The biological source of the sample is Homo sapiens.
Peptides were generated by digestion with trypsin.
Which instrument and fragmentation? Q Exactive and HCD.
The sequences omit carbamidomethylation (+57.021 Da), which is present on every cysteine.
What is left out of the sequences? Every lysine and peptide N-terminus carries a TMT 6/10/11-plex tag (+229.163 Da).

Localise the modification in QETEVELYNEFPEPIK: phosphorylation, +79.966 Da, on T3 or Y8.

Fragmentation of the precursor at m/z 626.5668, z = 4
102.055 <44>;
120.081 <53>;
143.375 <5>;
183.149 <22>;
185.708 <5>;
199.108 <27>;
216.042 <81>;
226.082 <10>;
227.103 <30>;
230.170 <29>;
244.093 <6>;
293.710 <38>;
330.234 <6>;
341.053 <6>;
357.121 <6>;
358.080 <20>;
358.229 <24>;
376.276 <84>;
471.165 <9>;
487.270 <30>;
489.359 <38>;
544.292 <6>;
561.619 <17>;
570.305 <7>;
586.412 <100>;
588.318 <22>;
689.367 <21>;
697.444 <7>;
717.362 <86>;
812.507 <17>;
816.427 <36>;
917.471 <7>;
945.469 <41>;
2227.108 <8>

b4+ at 717.362, b5+ at 816.427 and b6+ at 945.469 will fit Y8 but will not fit T3. Assigned site Y8: QETEVELY(ph)NEFPEPIK.

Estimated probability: 0.99
Marked peaks: 102.055 [E immonium], 120.081 [F immonium], 199.108 [internal PE-CO], 216.042 [Y(ph) immonium], 226.082 [internal NE-H2O], 227.103 [internal PE], 230.170 [whole tag], 244.093 [internal NE], 293.710 [y3++], 330.234 [a1+], 357.121 [internal LY(ph)], 358.080 [internal Y(ph)N], 358.229 [b1+], 376.276 [y1+], 471.165 [internal LY(ph)N], 487.270 [b2+], 489.359 [y2+], 570.305 [b3-H2O+], 586.412 [y3+], 588.318 [b3+], 689.367 [a4+], 697.444 [y4-H2O+], 717.362 [b4+], 812.507 [y5+], 816.427 [b5+], 917.471 [a6+], 945.469 [b6+]